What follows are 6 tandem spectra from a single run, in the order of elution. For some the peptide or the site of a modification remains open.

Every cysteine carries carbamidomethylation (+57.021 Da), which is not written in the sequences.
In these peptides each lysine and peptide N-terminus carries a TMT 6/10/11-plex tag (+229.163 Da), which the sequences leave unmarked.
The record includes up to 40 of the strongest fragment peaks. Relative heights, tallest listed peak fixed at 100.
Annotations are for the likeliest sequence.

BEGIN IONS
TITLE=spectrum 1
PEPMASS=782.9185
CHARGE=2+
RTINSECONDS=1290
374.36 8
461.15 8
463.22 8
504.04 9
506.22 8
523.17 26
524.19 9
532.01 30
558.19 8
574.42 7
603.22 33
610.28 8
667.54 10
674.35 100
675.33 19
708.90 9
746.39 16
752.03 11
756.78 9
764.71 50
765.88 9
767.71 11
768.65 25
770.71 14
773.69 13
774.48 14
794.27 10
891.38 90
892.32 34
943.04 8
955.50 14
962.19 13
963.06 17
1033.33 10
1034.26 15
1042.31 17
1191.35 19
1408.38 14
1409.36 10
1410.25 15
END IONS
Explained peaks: b2 at 374.36, b3 at 461.15, a4 at 504.04, y5-17 at 506.22, y5 at 523.17, y5 M+1 at 524.19, b4 at 532.01, b5 at 603.22, y6 at 610.28, b6 at 674.35, b6 M+1 at 675.33, p-18^2+ at 773.69, y8 at 794.27, y9 at 891.38, y9 M+1 at 892.32, b9 at 955.50, y10 at 962.19, y11 at 1033.33, b10 at 1042.31, y13 at 1191.35
Best hit: GSSAAAPPSSPPPGR (prob. 99%)
PTMs: only the fixed ones
Precursor error: +1.0 ppm

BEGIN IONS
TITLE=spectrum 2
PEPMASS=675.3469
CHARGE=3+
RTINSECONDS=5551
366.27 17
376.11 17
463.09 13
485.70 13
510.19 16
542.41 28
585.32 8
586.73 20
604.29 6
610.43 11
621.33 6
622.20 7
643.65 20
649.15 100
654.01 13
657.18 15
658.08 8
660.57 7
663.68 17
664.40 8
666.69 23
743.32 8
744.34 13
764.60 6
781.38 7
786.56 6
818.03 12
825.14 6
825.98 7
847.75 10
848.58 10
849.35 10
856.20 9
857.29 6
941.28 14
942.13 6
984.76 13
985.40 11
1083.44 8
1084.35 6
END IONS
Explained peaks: y1 at 376.11, y2 at 463.09, b7^2+ at 485.70, b8^2+ at 542.41, y3 at 610.43, b10^2+ at 643.65, b5 at 743.32, b12^2+ at 781.38, b6 at 856.20, y6 at 941.28, y6 M+1 at 942.13, b8 at 1083.44, b8 M+1 at 1084.35
Best hit: DDPSVINISDEM[Oxidation]SK (prob. 90%)
PTMs: oxidation on M12
Precursor error: +0.2 ppm

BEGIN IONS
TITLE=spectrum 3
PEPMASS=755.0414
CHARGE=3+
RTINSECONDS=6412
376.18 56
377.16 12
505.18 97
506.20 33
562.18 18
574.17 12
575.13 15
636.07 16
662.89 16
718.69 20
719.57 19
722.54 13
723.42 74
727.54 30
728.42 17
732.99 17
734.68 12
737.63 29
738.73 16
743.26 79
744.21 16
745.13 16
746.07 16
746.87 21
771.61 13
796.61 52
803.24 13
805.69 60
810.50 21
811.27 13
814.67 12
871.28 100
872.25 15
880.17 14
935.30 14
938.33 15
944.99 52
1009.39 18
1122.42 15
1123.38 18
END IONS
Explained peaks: y1 at 376.18, y1 M+1 at 377.16, y2 at 505.18, y2 M+1 at 506.20, b8^2+ or y8-18^2+ at 562.18, y3 at 636.07, b10^2+ at 662.89, y4 at 723.42, b11^2+ at 727.54, y11^2+ at 745.13, b13-18^2+ at 805.69, y5 at 810.50, b13^2+ at 814.67, b14^2+ at 880.17, b15-18^2+ at 935.30, b6 at 938.33, b7 at 1009.39, b8 at 1122.42
Best hit: ISEDTYALDSESSMEK (prob. 99%)
PTMs: only the fixed ones
Precursor error: +2.0 ppm

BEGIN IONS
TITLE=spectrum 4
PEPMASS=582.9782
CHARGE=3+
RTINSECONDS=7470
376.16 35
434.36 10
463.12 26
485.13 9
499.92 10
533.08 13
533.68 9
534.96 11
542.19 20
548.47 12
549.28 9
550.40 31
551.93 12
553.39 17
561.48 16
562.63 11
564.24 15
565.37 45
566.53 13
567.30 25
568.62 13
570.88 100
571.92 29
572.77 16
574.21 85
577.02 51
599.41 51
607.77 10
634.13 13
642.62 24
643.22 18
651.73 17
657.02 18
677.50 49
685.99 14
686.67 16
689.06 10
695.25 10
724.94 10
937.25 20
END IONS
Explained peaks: y1 at 376.16, y2 at 463.12, b6^2+ at 485.13, y3 at 550.40, p-18^3+ at 577.02, b8^2+ at 599.41, y10^2+ at 685.99
Best hit: M[Oxidation]CALFTDLSSK (prob. 90%)
PTMs: oxidation on M1
Precursor error: +1.7 ppm

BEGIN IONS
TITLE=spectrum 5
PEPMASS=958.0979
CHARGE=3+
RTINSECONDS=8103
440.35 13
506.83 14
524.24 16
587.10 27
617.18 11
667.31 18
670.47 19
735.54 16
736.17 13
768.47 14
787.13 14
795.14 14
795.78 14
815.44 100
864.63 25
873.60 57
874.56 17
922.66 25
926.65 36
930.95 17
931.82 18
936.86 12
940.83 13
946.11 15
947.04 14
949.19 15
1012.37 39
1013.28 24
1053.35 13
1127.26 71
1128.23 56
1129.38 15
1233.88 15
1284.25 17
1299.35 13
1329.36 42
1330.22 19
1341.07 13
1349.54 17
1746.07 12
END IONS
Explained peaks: y9^2+ at 506.83, b2 at 524.24, y6 at 667.31, y7 at 768.47, b13^2+ at 795.14, b15^2+ at 873.60, b16^2+ at 930.95, y9 at 1012.37, y9 M+1 at 1013.28, b18^2+ at 1053.35, y10 at 1127.26, y10 M+1 at 1128.23, b24^2+ at 1349.54
Best hit: YMPGSAGM[Oxidation]DTTMTGVDPFTGNSAYR (prob. 30%); else YMPGSAGMDTTM[Oxidation]TGVDPFTGNSAYR (prob. 25%)
Same sequence; the site is what is uncertain.

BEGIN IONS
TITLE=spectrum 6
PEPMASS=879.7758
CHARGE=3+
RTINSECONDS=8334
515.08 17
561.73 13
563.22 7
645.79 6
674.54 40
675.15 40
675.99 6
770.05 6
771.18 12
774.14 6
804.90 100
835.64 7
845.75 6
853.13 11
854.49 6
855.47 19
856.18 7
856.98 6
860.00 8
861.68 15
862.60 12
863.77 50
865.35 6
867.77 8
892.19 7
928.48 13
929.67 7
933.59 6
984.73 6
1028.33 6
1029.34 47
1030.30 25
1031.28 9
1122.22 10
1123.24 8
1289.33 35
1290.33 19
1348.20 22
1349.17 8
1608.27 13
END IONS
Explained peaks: b8^2+ at 515.08, y7^2+ at 561.73, y9^2+ at 674.54, y11^2+ at 804.90, y12^2+ at 855.47, b7 at 928.48, b7 M+1 at 929.67, y14^2+ at 984.73, b8 at 1029.34, b8 M+1 at 1030.30, y7 at 1122.22, y7 M+1 at 1123.24, b10 at 1289.33, b10 M+1 at 1290.33, y9 at 1348.20, y9 M+1 at 1349.17, y11 at 1608.27
Best hit: APASLCVTPYPEPSECSWK (prob. 90%)
PTMs: only the fixed ones
Precursor error: +1.3 ppm

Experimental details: The study's record names Homo sapiens and Mus musculus. The study asks how loss or mutation of the proteasome shuttle UBQLN2, linked to familial ALS/FTD, changes the proteome of mouse neural tissue. This dataset is one TMT10-plex of hippocampus from Ubqln2 knockout and wild-type littermate male mice. It was split into 12 high-pH reversed-phase fractions, each analysed by SPS-MS3. Experimental condition: material: hippocampus; tmt channels: Ubqln2 knockout and wild type littermates mixed; method: TMT10-plex SPS-MS3, Orbitrap Fusion; fraction: 8. Enzyme: trypsin. Dissociation method: CID. MS2 resolution: low (0.5 m/z tolerance).